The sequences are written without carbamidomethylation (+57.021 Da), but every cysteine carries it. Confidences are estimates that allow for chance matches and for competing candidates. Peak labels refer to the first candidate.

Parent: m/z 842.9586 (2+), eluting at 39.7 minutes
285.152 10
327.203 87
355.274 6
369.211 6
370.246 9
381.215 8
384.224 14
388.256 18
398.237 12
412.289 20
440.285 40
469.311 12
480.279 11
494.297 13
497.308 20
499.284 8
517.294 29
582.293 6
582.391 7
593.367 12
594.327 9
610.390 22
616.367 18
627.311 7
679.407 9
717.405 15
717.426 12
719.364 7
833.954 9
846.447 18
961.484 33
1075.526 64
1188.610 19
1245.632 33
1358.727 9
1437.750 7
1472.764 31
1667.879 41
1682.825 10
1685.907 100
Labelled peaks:
ion	m/z
b3	327.203
y4-H2O	370.246
y4	388.256
int LNLG	398.237
a4	412.289
b4	440.285
a5	469.311
b5-NH3	480.279
b5	497.308
y5-H2O	499.284
y5	517.294
b6-NH3	593.367
b6	610.390
y6	616.367
y7	717.405
precursor-H2O++	833.954
y8	846.447
y9	961.484
y10	1075.526
y11	1188.610
y12	1245.632
y13	1358.727
y14	1472.764
Hits: {"VLNLGLNDETVEGLAK": "very strong, 99%"}
Modifications: none | Elemental formula: C73H125N19O26 | Monoisotopic mass: 1683.9043 Da | Mass error: -1.0 ppm | Matched intensity: 67% | Backbone bonds with an ion: 11 of 15 | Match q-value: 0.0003 | Taxon: Caulobacter vibrioides | Precursor neutral mass: 1683.903 Da | Cleavage: one end was not made by the enzyme

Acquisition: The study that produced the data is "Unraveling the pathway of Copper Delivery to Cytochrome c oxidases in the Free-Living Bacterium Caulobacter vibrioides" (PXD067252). The sample material stems from Caulobacter vibrioides NA1000. The proteins had been digested by trypsin. Instrument: timsTOF Pro.